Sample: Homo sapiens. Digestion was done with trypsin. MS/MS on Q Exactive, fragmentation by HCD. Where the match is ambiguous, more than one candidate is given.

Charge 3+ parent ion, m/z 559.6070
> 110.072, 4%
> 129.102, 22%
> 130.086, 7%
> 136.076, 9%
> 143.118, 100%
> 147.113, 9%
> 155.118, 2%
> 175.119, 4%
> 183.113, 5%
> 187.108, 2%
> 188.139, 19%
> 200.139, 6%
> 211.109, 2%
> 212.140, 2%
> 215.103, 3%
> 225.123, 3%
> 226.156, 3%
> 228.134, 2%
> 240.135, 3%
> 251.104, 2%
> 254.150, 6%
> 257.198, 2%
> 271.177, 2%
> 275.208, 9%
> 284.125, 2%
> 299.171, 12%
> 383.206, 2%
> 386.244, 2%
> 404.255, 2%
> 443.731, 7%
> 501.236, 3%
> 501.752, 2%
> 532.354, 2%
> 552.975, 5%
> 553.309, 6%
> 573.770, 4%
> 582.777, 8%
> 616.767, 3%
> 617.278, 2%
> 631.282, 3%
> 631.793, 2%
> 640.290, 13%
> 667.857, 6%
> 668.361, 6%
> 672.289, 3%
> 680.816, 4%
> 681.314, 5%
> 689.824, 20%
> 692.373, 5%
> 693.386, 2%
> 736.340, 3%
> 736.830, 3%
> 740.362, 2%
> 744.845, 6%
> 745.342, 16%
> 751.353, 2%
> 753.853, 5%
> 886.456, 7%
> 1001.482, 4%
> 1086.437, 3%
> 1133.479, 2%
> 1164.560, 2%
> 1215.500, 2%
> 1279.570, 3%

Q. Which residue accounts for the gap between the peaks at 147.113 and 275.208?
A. Spacing 128.095 -> lysine (K), residue mass 128.095.

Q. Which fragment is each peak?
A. 147.113 (y1) | 275.208 (y2) | 404.255 (y3) | 692.373 (y5) | 886.456 (y7) | 443.731 (y7++) | 1001.482 (y8) | 582.777 (y9++) | 1279.570 (y10) | 640.290 (y10++) | 689.824 (y11++) | 753.853 (y12++) | 299.171 (b2) | 129.102 (y1-H2O) | 130.086 (y1-NH3) | 257.198 (y2-H2O) | 573.770 (y9-H2O++) | 631.282 (y10-H2O++) | 680.816 (y11-H2O++) | 681.314 (y11-NH3++) | 744.845 (y12-H2O++) | 745.342 (y12-NH3++) | 143.118 (a1) | 271.177 (a2) | 187.108 (internal VD-CO) | 200.139 (internal QV-CO) | 215.103 (internal VD) | 228.134 (internal QV) | 110.072 (immonium H) | 136.076 (immonium Y)

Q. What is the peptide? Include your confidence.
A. [Carbamidomethyl]-IQVDYDGHC[Carbamidomethyl]KEKK (fairly confident, 90%)

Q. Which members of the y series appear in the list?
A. y1, y2, y3, y5, y7, y8, y9, y10, y11 and y12.